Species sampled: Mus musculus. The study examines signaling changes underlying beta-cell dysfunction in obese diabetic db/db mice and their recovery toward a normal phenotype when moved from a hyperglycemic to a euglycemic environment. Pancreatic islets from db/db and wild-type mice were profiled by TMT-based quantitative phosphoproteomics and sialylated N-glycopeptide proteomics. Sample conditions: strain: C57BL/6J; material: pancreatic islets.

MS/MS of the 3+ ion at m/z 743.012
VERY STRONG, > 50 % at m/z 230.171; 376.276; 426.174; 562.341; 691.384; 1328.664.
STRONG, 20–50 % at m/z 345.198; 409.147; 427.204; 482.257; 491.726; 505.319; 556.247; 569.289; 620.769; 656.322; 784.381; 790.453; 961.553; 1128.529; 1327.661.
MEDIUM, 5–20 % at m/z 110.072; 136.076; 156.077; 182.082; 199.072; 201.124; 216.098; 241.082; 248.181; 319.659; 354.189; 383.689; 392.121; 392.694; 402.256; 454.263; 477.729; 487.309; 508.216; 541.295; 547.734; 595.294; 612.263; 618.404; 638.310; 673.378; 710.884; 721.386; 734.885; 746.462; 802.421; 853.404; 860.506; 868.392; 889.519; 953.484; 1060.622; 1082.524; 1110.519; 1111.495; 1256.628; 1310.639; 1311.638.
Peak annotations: y1 = 376.276, y2 = 505.319, y3 = 562.341, y4 = 691.384, y5 = 790.453, y6 = 889.519, b1 = 345.198, b2 = 482.257, b3 = 569.289, b4 = 656.322, b5 = 784.381, b5^2+ = 392.694, y2-H2O = 487.309, y4-H2O = 673.378, b4-H2O = 638.310, b4-H2O^2+ = 319.659, b5-H2O^2+ = 383.689, b6-H3PO4 = 853.404, b6-H3PO4^2+ = 427.204, b7-H3PO4^2+ = 491.726, b8-H3PO4 = 1111.495, b8-H3PO4^2+ = 556.247, b9-H3PO4^2+ = 620.769, a2 = 454.263, a3 = 541.295, int. SQ = 216.098, immonium H = 110.072, whole tag = 230.171
ID: (+229.16)-DHSSQS(+79.97)EEEVVEGEK(+229.16)
Conf.: 0.95
PTMs: a TMT 6/10/11-plex tag on the N-terminus, phosphorylation on S6 and a TMT 6/10/11-plex tag on K15; Share of listed intensity explained: 55%; Backbone bonds with an ion: 11 of 14; Protein: BCL2/adenovirus E1B 19 kDa protein-interacting protein 3-like (Bnip3l, Q9Z2F7); Location: 114-128; Taxon: Mus musculus; Residues the ladder does not order: S6-E9